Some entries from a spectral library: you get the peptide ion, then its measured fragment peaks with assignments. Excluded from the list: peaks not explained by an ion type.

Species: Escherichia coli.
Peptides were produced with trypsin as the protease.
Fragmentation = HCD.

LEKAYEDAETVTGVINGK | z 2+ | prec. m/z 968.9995
• 129.1023 (0.071) y1-H2O
• 136.0757 (0.615) imm. Y
• 204.1340 (0.062) y2
• 207.1124 (0.935) int AY-CO
• 235.1068 (0.564) int AY
• 293.1113 (0.098) int YE
• 301.1498 (0.078) y3-NH3
• 316.1130 (0.083) int EDA
• 318.1776 (0.483) y3
• 364.1497 (0.077) int AYE
• 371.2265 (0.351) b3
• 408.1393 (0.100) int YED
• 431.2620 (0.460) y4
• 479.1781 (0.224) int AYED
• 587.3514 (0.515) y6
• 688.3995 (1.000) y7
• 787.4667 (0.450) y8
• 888.5155 (0.835) y9
• 1017.5540 (0.480) y10
• 1088.5867 (0.304) y11
• 1203.6113 (0.406) y12
• 1314.6492 (0.082) y13-H2O
• 1332.6357 (0.288) b12-H2O
• 1566.7500 (0.571) y15
Estimated probability: 0.99